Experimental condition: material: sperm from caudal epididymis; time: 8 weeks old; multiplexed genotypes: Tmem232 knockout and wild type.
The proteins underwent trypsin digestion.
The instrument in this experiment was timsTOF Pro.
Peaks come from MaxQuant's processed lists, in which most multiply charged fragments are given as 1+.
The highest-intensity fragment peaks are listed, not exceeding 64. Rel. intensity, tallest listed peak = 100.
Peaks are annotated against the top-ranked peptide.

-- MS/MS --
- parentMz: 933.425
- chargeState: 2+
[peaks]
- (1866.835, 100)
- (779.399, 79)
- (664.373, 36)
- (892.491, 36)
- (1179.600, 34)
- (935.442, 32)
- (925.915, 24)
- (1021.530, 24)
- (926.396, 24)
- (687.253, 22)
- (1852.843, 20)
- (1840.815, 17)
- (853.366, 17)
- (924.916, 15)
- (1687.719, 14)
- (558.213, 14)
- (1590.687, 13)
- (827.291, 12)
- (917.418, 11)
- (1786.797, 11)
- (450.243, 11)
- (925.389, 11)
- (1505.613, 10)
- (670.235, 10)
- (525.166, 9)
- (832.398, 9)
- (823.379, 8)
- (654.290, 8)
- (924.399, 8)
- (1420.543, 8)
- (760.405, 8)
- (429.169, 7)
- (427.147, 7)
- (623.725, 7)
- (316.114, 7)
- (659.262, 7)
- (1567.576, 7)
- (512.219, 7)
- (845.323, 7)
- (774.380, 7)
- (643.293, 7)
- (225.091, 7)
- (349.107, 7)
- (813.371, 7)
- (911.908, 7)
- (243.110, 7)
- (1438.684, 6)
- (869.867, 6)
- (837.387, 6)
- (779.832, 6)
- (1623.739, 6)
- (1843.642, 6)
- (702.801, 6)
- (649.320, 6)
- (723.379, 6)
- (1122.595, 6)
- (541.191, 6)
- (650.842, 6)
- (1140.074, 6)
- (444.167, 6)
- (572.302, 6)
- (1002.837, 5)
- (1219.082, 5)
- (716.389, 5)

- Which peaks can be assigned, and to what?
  {"b(2)": 243.110, "int(GEE)": 316.114, "b(4)": 429.169, "int(QGEE)": 444.167, "y(3)": 450.243, "b(5)-NH3": 541.191, "b(5)": 558.213, "a(6)": 659.262, "y(5)": 664.373, "b(6)-NH3": 670.235, "b(6)": 687.253, "y(6)": 779.399, "b(8)": 845.323, "y(7)": 892.491, "precursor-NH3^2": 924.916, "y(8)": 1021.530, "y(10)": 1179.600, "y(14)": 1623.739}

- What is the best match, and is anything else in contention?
  NQGEEEGTEIDTLQFR (99%)

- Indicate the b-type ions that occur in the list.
  b2, b4, b5, b6 and b8.

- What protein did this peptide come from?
  DNA-directed RNA polymerases I and III subunit RPAC1 (Polr1c, P52432), residues 126 to 141.